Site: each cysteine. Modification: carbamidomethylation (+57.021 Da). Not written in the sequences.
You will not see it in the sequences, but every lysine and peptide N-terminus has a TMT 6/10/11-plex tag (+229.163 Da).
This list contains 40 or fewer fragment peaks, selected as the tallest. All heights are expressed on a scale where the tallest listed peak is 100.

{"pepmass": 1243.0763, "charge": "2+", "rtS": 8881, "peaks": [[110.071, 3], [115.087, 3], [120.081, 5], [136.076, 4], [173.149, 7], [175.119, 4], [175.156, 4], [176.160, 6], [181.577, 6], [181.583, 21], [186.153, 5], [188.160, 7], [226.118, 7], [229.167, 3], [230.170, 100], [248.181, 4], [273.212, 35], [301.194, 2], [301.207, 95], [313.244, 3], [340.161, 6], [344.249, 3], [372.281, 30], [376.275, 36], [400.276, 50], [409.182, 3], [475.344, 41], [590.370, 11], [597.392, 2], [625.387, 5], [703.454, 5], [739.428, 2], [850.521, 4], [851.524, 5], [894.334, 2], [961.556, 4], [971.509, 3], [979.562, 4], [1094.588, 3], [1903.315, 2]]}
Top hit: AVPQNS[Phospho]GS[Phospho]NFDEFLDVK
Estimated probability: 99%
Other possibilities: nothing close
Modifications: phosphorylation on S6 and phosphorylation on S8 | Monoisotopic mass: 2484.1381 Da | Protein match: Plasmodium RESA N-terminal domain-containing protein (PF3D7_1201000, Q8I635) | Position in protein: 398-414 | Precursor neutral mass: 2484.138 Da
Peak labels: 120.08 -> immonium F, 226.12 -> PQ internal, 230.17 -> intact tag, 273.21 -> a1, 301.21 -> b1, 340.16 -> PQN internal, 372.28 -> a2, 376.28 -> y1, 400.28 -> b2, 475.34 -> y2, 590.37 -> y3, 597.39 -> a4, 625.39 -> b4, 703.45 -> y4, 739.43 -> b5, 850.52 -> y5, 961.56 -> y6-H2O, 979.56 -> y6, 1094.59 -> y7

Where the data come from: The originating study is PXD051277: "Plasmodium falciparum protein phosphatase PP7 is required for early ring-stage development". The sample comes from Plasmodium falciparum 3D7. Sample details: strain: 3D7 DiCre PP7-HA:loxP; material: schizonts (saponin-lysed parasite pellet); medium: RPMI 1640 with Albumax II in human erythrocytes; extract: SMOAC phosphopeptide enrichment, basic reversed-phase fractionation; tmt channels: vehicle (DMSO) vs rapamycin-induced PP7 disruption, 5 each; fraction: fraction 4. Digested with trypsin. For these measurements the instrument was Orbitrap Eclipse and fragmentation was done by HCD.